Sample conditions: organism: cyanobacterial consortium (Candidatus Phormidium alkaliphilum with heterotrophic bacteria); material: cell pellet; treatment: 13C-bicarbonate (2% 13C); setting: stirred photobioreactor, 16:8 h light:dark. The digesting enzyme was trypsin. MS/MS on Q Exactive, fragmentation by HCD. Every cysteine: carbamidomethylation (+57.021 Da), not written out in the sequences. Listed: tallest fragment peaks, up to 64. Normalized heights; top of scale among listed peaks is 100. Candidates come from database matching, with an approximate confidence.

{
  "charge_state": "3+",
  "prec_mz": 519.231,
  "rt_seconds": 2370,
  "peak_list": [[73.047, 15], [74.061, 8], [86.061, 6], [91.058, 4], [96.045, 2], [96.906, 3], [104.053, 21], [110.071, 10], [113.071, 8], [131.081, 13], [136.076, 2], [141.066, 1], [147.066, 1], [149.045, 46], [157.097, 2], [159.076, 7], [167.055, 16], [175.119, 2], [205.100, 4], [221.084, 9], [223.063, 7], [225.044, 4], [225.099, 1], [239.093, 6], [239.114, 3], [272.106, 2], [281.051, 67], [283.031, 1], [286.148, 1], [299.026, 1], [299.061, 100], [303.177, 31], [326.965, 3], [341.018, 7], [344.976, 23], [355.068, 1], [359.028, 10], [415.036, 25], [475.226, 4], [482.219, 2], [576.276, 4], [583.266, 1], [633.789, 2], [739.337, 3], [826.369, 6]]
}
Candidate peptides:
  GTMTTTHSYTGDQR (prob. 99%)
Calculated mass: 1554.6733 Da
Intensity explained: 24%
Backbone bonds with an ion: 10 of 13
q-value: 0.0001
Neutral mass: 1554.671 Da
Residues whose order the peaks leave open: G1-T2, G11-D12
Fragment assignments: T immonium (74.06); M immonium (104.05); H immonium (110.07); a2+ (131.08); Y immonium (136.08); b2-H2O+ (141.07); b2+ (159.08); y1+ (175.12); b3-H2O+ (272.11); y2-NH3+ (286.15); y2+ (303.18); y4+ (475.23); y8++ (482.22); y5+ (576.28); y10++ (583.27); y11++ (633.79); y6+ (739.34); y7+ (826.37)